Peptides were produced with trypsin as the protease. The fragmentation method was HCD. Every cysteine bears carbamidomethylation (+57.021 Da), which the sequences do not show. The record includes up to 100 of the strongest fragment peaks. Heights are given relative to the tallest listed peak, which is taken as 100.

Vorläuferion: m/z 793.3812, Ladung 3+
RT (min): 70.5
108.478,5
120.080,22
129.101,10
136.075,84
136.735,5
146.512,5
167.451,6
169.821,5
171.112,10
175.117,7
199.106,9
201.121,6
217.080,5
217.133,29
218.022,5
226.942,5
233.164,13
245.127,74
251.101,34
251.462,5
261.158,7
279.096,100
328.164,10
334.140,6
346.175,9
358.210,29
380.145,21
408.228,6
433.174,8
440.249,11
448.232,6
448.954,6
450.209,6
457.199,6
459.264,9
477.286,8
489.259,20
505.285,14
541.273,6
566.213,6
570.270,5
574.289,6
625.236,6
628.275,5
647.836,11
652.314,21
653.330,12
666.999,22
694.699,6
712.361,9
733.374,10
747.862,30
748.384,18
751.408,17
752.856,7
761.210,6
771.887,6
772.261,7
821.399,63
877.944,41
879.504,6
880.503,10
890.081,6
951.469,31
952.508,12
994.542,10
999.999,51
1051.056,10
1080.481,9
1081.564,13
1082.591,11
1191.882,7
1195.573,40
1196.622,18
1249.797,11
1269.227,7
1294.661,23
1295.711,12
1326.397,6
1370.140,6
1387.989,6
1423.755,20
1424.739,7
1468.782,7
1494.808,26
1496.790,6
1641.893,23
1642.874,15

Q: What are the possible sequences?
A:
- YDTPFIFAEVNSDKVYWQR [very strong]

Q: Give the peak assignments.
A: 175.117 y1; 489.259 y3; 245.127 y3^2+; 652.314 y4; 440.249 y6^2+; 1081.564 y8; 541.273 y8^2+; 1195.573 y9; 1294.661 y10; 647.836 y10^2+; 712.361 y11^2+; 747.862 y12^2+; 821.399 y13^2+; 877.944 y14^2+; 951.469 y15^2+; 999.999 y16^2+; 666.999 y16^3+; 279.096 b2; 380.145 b3; 251.101 a2; 171.112 int(TP-CO); 199.106 int(TP); 217.080 int(DT); 233.164 int(FI-CO); 261.158 int(FI); 328.164 int(TPF-H2O); 346.175 int(TPF); 358.210 int(PFI); 408.228 int(FIF); 120.080 imm F; 136.075 imm Y